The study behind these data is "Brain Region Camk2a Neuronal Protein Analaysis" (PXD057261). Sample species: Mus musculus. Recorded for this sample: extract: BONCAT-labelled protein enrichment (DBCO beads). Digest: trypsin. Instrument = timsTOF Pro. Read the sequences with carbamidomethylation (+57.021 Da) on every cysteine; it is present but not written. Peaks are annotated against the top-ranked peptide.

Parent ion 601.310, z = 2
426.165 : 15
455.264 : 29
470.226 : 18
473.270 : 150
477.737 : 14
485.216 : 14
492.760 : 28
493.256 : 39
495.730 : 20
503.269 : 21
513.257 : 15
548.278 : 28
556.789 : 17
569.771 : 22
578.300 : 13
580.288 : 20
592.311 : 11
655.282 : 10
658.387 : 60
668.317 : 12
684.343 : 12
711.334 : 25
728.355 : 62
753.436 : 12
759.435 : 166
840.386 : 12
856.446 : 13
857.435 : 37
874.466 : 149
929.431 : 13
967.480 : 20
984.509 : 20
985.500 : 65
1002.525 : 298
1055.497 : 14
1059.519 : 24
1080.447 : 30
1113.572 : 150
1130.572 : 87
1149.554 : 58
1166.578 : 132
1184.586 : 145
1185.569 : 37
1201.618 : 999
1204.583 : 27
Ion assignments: 473.27 (y4) | 658.39 (y6 +GK) | 759.44 (y7 +T) | 874.47 (y8 +D) | 1002.53 (y9 +Q) | 1130.57 (y10 +Q) | 1055.50 (b10) | 455.26 (y4-H2O) | 856.45 (y8-H2O) | 857.44 (y8-NH3) | 984.51 (y9-H2O) | 985.50 (y9-NH3) | 492.76 (y9-H2O++) | 493.26 (y9-NH3++) | 1113.57 (y10-NH3) | 556.79 (y10-H2O++) | 426.17 (b4-NH3) | 711.33 (b7-H2O) | 592.31 (precursor-H2O++) | 1201.62 (precursor)
Peptide matches: {"AQQDTGKPTQK": "99%"}
Formula: C49H84N16O19
Calculated monoisotopic mass: 1200.6099 Da
Explained intensity: 75%
Bond coverage: 7 of 10
Source protein: ESF1 homolog (Esf1, Q3V1V3)
Protein's organism: Mus musculus